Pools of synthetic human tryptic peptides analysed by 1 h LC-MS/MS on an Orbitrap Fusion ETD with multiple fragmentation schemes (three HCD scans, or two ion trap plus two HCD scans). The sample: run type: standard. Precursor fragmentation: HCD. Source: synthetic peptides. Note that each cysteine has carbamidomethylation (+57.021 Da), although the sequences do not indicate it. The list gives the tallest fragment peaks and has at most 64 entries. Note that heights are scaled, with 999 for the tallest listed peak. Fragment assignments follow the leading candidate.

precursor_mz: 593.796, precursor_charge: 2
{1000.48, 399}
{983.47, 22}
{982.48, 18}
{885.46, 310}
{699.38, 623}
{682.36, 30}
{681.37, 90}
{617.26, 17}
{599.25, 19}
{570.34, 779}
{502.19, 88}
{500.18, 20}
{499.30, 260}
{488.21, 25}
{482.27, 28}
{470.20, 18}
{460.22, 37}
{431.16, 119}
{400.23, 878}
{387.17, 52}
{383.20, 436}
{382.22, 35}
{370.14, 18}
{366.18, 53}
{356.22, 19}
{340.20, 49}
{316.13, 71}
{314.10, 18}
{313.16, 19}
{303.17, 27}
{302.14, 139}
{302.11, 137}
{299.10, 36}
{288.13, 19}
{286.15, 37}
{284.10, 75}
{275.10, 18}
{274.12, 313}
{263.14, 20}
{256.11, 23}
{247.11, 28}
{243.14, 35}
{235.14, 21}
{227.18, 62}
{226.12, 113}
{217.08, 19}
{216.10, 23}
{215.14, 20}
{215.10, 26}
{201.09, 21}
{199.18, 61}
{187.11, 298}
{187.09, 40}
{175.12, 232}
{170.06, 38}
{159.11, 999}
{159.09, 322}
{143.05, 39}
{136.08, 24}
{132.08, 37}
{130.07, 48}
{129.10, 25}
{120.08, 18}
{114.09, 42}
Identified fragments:
| m/z | ion |
|---|---|
| 175.12 | y1 +R |
| 400.23 | y3 +PQ |
| 499.30 | y4 +V |
| 570.34 | y5 +A |
| 699.38 | y6 +E |
| 885.46 | y7 +W |
| 1000.48 | y8 +D |
| 187.11 | b2 +SV |
| 302.14 | b3 +D |
| 488.21 | b4 +W |
| 617.26 | b5 +E |
| 286.15 | y2-NH3 |
| 382.22 | y3-H2O |
| 383.20 | y3-NH3 |
| 482.27 | y4-NH3 |
| 681.37 | y6-H2O |
| 982.48 | y8-H2O |
| 983.47 | y8-NH3 |
| 470.20 | b4-H2O |
| 599.25 | b5-H2O |
| 159.11 | a2 |
| 460.22 | a4 |
| 201.09 | int(EA) |
| 215.10 | int(VD) |
| 226.12 | int(PQ) |
| 274.12 | int(DW-CO) |
| 288.13 | int(WE-CO) |
| 302.11 | int(DW) |
| 316.13 | int(WE) |
| 387.17 | int(WEA) |
| 431.16 | int(DWE) |
| 502.19 | int(DWEA) |
| 159.09 | immonium W |
ID: SVDWEAVPQR, 0.99
Formula: C52H79N15O17
Monoisotopic mass: 1185.5778 Da
Matched intensity: 87%
Measured neutral mass: 1185.577 Da